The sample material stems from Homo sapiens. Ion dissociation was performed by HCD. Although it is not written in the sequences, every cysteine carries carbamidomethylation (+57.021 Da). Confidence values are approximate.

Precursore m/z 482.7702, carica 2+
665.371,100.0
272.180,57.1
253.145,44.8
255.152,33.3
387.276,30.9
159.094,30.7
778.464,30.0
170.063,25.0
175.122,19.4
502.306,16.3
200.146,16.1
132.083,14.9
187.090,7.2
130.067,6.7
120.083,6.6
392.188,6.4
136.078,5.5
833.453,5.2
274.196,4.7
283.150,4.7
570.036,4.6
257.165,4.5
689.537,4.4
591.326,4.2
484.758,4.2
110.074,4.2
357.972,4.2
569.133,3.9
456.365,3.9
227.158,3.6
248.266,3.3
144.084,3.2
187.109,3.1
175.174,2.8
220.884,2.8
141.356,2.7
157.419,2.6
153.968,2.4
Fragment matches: 175.12 (y_1) | 387.28 (y_3) | 502.31 (y_4) | 665.37 (y_5) | 257.17 (y_2-NH3) | 272.18 (a_2) | 136.08 (imm(Y)) | 159.09 (imm(W))
Match: WIYDIVR
Confidence: strong, 95%
Theoretical neutral mass: 963.5178 Da
Matched intensity: 50%
Protein match: Muskelin (MKLN1, Q9UL63)
Organism: Homo sapiens
Measured neutral mass: 963.526 Da